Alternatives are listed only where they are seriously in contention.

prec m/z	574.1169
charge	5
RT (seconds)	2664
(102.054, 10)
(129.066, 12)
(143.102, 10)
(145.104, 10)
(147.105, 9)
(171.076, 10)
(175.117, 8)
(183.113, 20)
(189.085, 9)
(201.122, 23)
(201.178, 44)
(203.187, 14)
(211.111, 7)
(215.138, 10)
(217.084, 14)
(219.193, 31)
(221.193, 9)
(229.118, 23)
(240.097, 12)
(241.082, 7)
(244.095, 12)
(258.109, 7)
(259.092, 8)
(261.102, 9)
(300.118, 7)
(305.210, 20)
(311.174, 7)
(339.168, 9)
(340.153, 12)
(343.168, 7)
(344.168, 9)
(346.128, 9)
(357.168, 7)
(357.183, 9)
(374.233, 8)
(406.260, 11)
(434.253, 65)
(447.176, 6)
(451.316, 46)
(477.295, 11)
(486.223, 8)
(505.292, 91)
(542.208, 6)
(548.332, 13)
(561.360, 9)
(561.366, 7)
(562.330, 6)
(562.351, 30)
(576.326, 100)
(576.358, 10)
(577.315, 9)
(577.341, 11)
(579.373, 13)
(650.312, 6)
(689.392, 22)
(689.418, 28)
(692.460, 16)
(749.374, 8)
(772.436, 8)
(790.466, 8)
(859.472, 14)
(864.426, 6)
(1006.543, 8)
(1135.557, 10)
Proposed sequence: [+304.2054]-EAALTSEEVGADLEQVEVLQK[+304.2054], probability 99%
Chemical formula: C110[13C]14H208N30[15N]2O44; Mass error: +1.7 ppm; Bonds covered: 10 of 20; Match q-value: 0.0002; Taxon: Felis catus
Explained peaks: 576.326 is b3 | 505.292 is b2 | 434.253 is b1 | 451.316 is y1 | 562.351 is y2-NH3 | 689.418 is b4 | 201.122 is internal-EV-CO | 229.118 is internal-EV | 305.210 is tag ion | 692.460 is y3 | 859.472 is b6-H2O | 548.332 is a3 | 579.373 is y2 | 129.066 is internal-GA | 240.097 is internal-EQ-H2O | 477.295 is a2 | 406.260 is a1 | 102.054 is imm(E) | 1135.557 is b8 | 215.138 is internal-LT | 171.076 is internal-TS-H2O | 189.085 is internal-TS | 259.092 is internal-EE | 772.436 is b5-H2O | 1006.543 is b7 | 790.466 is b5 | 561.366 is y2-H2O | 241.082 is internal-EE-H2O | 258.109 is internal-EQ

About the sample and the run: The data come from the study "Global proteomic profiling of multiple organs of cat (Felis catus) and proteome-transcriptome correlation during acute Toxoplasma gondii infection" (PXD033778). The sample under study is from Felis catus. Conditions of this sample: time: 7 days post-infection. Digestion enzyme: trypsin. Measured on TripleTOF 5600.